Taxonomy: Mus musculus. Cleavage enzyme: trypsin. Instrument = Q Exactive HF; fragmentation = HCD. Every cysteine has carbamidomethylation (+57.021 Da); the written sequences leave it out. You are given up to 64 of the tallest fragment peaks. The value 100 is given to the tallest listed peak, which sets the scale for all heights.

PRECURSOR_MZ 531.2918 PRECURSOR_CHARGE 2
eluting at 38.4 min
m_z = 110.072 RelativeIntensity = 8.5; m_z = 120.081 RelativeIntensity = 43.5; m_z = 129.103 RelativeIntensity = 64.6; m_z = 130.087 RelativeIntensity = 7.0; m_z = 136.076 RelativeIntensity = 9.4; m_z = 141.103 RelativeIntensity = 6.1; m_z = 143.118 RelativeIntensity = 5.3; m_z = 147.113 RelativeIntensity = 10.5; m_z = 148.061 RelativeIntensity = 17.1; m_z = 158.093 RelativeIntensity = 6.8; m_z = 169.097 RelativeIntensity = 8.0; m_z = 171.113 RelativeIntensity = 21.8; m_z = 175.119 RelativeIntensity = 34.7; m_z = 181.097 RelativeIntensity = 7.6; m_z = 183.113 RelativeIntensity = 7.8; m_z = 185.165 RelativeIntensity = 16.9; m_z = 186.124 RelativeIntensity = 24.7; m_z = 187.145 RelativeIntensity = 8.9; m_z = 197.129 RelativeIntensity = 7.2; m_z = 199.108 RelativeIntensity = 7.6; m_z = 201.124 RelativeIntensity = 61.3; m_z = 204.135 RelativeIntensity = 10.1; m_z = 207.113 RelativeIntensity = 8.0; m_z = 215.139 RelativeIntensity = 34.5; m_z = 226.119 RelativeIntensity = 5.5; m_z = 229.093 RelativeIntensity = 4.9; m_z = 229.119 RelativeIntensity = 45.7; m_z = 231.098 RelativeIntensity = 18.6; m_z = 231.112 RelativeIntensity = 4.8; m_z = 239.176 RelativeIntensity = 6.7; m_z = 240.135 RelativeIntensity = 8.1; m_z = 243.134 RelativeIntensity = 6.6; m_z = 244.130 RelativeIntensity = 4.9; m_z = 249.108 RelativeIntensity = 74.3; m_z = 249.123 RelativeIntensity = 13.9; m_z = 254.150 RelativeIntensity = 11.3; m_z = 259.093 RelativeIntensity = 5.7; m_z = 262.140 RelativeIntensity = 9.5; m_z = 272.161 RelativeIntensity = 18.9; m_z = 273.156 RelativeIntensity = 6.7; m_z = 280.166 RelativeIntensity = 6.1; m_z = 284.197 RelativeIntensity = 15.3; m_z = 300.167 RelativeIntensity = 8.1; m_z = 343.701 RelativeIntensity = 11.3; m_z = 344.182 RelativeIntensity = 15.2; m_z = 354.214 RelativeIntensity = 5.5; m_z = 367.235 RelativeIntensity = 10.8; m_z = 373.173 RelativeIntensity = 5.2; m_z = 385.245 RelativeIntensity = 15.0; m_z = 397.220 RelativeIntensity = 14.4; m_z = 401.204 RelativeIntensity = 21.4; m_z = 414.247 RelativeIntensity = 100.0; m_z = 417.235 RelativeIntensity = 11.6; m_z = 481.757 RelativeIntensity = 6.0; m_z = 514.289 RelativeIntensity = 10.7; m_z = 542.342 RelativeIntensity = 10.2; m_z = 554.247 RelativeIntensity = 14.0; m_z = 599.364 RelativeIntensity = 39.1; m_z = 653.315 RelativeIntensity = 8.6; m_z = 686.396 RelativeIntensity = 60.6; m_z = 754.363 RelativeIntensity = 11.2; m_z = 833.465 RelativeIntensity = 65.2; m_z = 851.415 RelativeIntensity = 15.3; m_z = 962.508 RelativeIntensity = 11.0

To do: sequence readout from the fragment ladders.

Precursor: m/z 531.2918; charge: 2+; neutral mass: 1060.569 Da.

y ladder, read from the C-terminal end, beginning with water plus a proton (19.018):
y1 175.119: +156.101 = R
y 414.247: +239.128 = a stretch that the mass alone does not identify
y 542.342: +128.095 = K
y 599.364: +57.022 = G
y 686.396: +87.032 = S
y 833.465: +147.069 = F
y 962.508: +129.043 = E
From the final y ion to the whole peptide (MH+): 99.07 = V

What the steps support is VEFSGK[gap 239.128]R; they leave the rest open.

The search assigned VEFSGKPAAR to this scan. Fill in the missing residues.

- PAA: calculated 239.127, observed 239.128
Peptide mass: 1060.567 Da (calculated).

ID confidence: 99%
Explained peaks:
175.119 y1
414.247 y4
542.342 y5
599.364 y6
686.396 y7
343.701 y7++
833.465 y8
417.235 y8++
962.508 y9
481.757 y9++
229.119 b2
158.093 y1-NH3
300.167 y3-NH3
397.220 y4-NH3
201.124 a2
141.103 internal-PA-CO
169.097 internal-PA
186.124 internal-GK
240.135 internal-PAA
273.156 internal-SGK
354.214 internal-GKPA
120.081 imm F